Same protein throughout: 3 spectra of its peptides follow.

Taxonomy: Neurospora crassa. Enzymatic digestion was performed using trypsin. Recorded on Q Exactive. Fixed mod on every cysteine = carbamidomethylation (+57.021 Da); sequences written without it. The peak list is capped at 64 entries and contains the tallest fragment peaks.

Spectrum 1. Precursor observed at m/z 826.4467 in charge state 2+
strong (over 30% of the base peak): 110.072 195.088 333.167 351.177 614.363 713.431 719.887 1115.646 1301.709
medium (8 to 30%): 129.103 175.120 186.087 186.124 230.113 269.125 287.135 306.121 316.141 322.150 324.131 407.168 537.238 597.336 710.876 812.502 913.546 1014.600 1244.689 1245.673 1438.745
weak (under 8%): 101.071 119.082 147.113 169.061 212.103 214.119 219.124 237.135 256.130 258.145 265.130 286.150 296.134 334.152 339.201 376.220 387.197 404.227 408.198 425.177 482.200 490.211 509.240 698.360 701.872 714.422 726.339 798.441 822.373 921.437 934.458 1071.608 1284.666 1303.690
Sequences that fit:
#1 NVHGETTTVVPLQTR (0.99)
Peak assignments: {"175.120": "y1 +R", "404.227": "y3 +QT", "614.363": "y5 +PL", "713.431": "y6 +V", "812.502": "y7 +V", "913.546": "y8 +T", "1014.600": "y9 +T", "1115.646": "y10 +T", "1244.689": "y11 +E", "1301.709": "y12 +G", "719.887": "y13^2 +H", "214.119": "b2 +NV", "351.177": "b3 +H", "408.198": "b4 +G", "537.238": "b5 +E", "387.197": "y3-NH3", "597.336": "y5-NH3", "1284.666": "y12-NH3", "710.876": "y13-H2O^2", "333.167": "b3-H2O", "334.152": "b3-NH3", "822.373": "b8-H2O", "921.437": "b9-H2O", "186.124": "a2", "195.088": "int HG", "212.103": "int QT-H2O", "230.113": "int QT", "237.135": "int VH", "306.121": "int HGE-H2O", "324.131": "int HGE", "339.201": "int PLQ", "425.177": "int HGET", "101.071": "imm(Q)", "110.072": "imm(H)"}

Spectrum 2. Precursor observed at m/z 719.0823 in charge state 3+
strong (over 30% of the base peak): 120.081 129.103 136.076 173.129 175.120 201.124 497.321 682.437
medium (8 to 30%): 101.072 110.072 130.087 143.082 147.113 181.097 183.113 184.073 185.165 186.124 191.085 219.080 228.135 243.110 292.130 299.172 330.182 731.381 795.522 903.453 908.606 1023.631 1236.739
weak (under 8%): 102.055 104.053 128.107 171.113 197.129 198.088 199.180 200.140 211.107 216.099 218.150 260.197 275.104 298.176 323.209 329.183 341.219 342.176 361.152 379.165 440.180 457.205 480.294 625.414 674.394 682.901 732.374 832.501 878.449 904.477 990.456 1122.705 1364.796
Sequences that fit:
#1 TVYQSLVQNVDILGKPPKR (0.99)
Peak assignments: {"175.120": "y1 +R", "497.321": "y4 +PPK", "625.414": "y5 +K", "682.437": "y6 +G", "795.522": "y7 +L", "908.606": "y8 +I", "1023.631": "y9 +D", "1122.705": "y10 +V", "1236.739": "y11 +N", "1364.796": "y12 +Q", "682.901": "y12^2", "832.501": "y15^2 +SLV", "201.124": "b2 +TV", "480.294": "y4-NH3", "674.394": "y12-NH3^2", "183.113": "b2-H2O", "173.129": "a2", "171.113": "int LG", "186.124": "int GK", "198.088": "int QS-H2O", "200.140": "int VQ-CO", "216.099": "int QS", "228.135": "int VQ", "243.110": "int QN", "292.130": "int YQ", "323.209": "int KPP", "329.183": "int QSL", "341.219": "int LVQ", "342.176": "int VQN", "361.152": "int YQS-H2O", "379.165": "int YQS", "457.205": "int QNVD", "101.072": "imm(Q)", "136.076": "imm(Y)"}

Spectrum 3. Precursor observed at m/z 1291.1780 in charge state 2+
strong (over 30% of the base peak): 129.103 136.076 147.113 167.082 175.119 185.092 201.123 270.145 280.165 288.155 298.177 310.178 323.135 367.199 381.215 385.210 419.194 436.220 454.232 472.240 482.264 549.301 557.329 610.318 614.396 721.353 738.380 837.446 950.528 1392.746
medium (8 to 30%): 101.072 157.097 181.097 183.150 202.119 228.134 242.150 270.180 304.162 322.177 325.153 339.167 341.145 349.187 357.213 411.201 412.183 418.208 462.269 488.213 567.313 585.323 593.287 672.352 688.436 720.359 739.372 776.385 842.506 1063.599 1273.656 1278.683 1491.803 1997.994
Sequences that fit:
#1 PSLSSISGPTYVNSQLLVQQTAYK (0.99)
Peak assignments: {"147.113": "y1 +K", "310.178": "y2 +Y", "381.215": "y3 +A", "482.264": "y4 +T", "610.318": "y5 +Q", "738.380": "y6 +Q", "837.446": "y7 +V", "950.528": "y8 +L", "1063.599": "y9 +L", "1278.683": "y11 +SQ", "1392.746": "y12 +N", "1491.803": "y13 +V", "185.092": "b2 +PS", "298.177": "b3 +L", "385.210": "b4 +S", "472.240": "b5 +S", "585.323": "b6 +I", "672.352": "b7 +S", "129.103": "y1-H2O", "593.287": "y5-NH3", "720.359": "y6-H2O", "721.353": "y6-NH3", "167.082": "b2-H2O", "280.165": "b3-H2O", "367.199": "b4-H2O", "454.232": "b5-H2O", "567.313": "b6-H2O", "157.097": "a2", "270.180": "a3", "357.213": "a4", "557.329": "a6", "201.123": "int SL", "228.134": "int VQ", "242.150": "int QL", "270.145": "int SLS-H2O", "288.155": "int SLS", "419.194": "int GPTY", "101.072": "imm(Q)", "136.076": "imm(Y)"}

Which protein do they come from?
assimilatory sulfite reductase (NADPH) (cys-2, Q7RZE3).

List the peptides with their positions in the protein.
PSLSSISGPTYVNSQLLVQQTAYK (2-25), NVHGETTTVVPLQTR (54-68), TVYQSLVQNVDILGKPPKR (726-744).

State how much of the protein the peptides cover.
They cover 6% of the protein, 58 of its 1030 residues.